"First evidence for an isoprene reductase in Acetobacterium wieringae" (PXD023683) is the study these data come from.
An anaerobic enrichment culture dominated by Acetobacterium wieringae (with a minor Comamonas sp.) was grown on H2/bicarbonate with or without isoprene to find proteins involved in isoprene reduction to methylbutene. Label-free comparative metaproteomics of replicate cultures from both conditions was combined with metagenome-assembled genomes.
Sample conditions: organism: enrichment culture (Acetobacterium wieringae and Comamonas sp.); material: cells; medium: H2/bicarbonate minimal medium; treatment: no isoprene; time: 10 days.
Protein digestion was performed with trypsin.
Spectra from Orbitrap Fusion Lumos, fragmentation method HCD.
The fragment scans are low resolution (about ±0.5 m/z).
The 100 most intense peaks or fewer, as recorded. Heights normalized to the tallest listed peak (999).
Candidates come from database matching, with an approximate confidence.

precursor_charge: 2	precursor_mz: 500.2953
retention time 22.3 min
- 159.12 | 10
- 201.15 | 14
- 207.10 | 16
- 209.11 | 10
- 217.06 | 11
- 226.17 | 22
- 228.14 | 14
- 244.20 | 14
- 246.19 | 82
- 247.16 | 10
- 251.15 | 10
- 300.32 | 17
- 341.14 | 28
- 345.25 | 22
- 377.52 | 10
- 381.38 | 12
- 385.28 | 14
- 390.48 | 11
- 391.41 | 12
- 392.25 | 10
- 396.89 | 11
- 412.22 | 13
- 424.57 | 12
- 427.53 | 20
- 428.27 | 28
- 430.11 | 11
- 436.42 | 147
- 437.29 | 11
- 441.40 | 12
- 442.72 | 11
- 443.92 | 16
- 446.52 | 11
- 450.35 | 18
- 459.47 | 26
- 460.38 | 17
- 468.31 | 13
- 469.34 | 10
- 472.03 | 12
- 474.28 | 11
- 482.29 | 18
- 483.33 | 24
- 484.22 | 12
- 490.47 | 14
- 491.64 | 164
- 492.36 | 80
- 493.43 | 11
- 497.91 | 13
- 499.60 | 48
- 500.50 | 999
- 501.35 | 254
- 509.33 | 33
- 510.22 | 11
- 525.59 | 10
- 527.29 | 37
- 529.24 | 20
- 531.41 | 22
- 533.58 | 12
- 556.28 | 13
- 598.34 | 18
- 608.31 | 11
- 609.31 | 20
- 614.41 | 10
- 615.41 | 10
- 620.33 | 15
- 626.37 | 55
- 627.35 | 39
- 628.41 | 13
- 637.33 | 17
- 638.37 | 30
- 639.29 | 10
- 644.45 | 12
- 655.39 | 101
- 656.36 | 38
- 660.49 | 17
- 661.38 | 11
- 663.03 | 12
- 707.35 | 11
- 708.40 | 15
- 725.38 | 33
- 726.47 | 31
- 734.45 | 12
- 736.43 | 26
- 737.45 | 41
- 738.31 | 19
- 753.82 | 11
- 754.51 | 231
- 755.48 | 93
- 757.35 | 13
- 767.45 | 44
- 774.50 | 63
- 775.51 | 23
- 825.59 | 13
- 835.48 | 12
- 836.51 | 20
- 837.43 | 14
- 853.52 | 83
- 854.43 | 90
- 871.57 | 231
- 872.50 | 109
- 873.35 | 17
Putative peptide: KPNESVVVK 0.99
PTMs: none; Error: +0.0 ppm; Share of listed intensity explained: 39%; Cleavages seen: 8 of 8; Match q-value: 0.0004; Neutral mass: 998.576 Da; Residues whose order the peaks leave open: none
Assigned peaks: b2-NH3 at 209.11 | b2 at 226.17 | y2 at 246.19 | y3 at 345.25 | y8^2 at 436.42 | b4 at 469.34 | precursor-H2O^2 at 491.64 | y5 at 531.41 | b5 at 556.28 | b6-NH3 at 638.37 | b6-NH3 M+1 at 639.29 | b6 at 655.39 | b6 M+1 at 656.36 | y6 at 660.49 | b7-H2O at 736.43 | b7-NH3 at 737.45 | b7-NH3 M+1 at 738.31 | b7 at 754.51 | b7 M+1 at 755.48 | y7 at 774.50 | y7 M+1 at 775.51 | b8-H2O at 835.48 | b8-NH3 at 836.51 | b8-NH3 M+1 at 837.43 | b8 at 853.52 | y8 at 871.57 | y8 M+1 at 872.50